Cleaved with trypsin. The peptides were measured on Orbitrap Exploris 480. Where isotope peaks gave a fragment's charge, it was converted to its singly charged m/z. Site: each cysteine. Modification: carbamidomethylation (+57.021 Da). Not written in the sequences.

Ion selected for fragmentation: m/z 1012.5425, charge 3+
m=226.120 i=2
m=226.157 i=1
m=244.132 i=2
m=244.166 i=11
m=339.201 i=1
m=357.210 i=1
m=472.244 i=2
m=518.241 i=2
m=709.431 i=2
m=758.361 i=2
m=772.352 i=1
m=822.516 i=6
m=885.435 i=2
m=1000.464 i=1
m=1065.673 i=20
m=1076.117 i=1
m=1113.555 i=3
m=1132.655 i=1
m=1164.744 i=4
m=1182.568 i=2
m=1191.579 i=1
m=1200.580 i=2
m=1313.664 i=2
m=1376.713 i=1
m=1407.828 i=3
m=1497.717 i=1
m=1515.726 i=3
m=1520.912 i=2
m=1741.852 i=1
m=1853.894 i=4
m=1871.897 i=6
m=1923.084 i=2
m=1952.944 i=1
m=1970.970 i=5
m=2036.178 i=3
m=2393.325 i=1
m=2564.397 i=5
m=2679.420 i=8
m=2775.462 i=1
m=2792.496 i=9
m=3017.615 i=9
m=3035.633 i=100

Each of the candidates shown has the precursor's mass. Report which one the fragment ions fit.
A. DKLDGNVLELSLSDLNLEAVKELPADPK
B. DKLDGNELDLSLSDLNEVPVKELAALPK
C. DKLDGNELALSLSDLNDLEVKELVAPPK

Choice B, DKLDGNELDLSLSDLNEVPVKELAALPK. Per candidate, the matched b and y ions number 8 for A, 25 for B and 12 for C.

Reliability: very high
Fragment annotation:
| m/z | ion |
|---|---|
| 226.120 | b2-H2O |
| 226.157 | y2-H2O |
| 244.132 | b2 |
| 244.166 | y2 |
| 339.201 | b3-H2O |
| 357.210 | b3 |
| 472.244 | b4 |
| 758.361 | b14^2 |
| 772.352 | b7 |
| 885.435 | b8 |
| 1000.464 | b9 |
| 1065.673 | y10 |
| 1076.117 | y20^2 |
| 1113.555 | b10 |
| 1132.655 | y21^2 |
| 1164.744 | y11 |
| 1182.568 | b11-H2O |
| 1200.580 | b11 |
| 1313.664 | b12 |
| 1407.828 | y13 |
| 1497.717 | b14-H2O |
| 1515.726 | b14 |
| 1520.912 | y14 |
| 1853.894 | b17-H2O |
| 1871.897 | b17 |
| 1923.084 | y18 |
| 1952.944 | b18-H2O |
| 1970.970 | b18 |
| 2036.178 | y19 |
| 2393.325 | y22 |
| 2564.397 | y24 |
| 2775.462 | b26-NH3 |
| 2792.496 | b26 |
| 3035.633 | parent |